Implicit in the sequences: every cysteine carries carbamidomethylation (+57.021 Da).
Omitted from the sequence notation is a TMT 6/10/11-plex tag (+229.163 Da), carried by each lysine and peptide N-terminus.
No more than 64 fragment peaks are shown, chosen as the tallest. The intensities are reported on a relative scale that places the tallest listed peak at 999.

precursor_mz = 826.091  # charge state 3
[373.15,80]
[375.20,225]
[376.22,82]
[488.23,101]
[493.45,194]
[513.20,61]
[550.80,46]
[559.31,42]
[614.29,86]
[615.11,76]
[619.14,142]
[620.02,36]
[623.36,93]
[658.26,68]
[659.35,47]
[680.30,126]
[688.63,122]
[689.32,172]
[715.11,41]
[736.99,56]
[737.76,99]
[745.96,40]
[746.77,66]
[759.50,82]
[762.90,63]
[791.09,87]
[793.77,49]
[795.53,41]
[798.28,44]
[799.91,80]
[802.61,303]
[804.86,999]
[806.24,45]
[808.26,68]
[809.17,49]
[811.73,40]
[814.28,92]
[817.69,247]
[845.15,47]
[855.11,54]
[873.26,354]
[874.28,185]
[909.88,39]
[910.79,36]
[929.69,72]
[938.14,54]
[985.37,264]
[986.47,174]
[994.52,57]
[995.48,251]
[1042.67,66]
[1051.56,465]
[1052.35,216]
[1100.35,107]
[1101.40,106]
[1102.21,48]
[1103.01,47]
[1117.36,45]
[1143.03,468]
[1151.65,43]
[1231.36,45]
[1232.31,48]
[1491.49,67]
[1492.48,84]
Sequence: LQDEGTPFQMDPETGLITVR, 99%
Modifications: only the fixed ones
Bond coverage: 11 of 19
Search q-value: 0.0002
Protein: Protocadherin Fat 4 (Fat4, Q2PZL6)
Organism: Mus musculus
Observed mass: 2475.251 Da
Order not fixed by the main ion series: L1-E4, G5-T6, P7-F8, P12-E13, G15-L16, T18-V19
Peak identities:
375.20: y3
376.22: y3+i
488.23: y4
493.45: y9²⁺
550.80: y10²⁺
623.36: b9²⁺
658.26: y6
680.30: y12²⁺
689.32: b10²⁺
715.11: b4
759.50: y7
802.61: y14²⁺
873.26: b6
874.28: b6+i
909.88: b14²⁺
985.37: y9
986.47: y9+i
1051.56: b17²⁺
1100.35: y10 or b8-NH3
1117.36: b8
1143.03: b19-H2O²⁺ or b19-NH3²⁺
1151.65: b19²⁺
1231.36: y11
1491.49: b11

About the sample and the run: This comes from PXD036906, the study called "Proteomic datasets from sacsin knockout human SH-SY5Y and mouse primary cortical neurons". The sample material stems from Mus musculus. Digested with trypsin. Method used for fragmentation: CID. Fragment masses are of low resolution, good to about 0.5 m/z.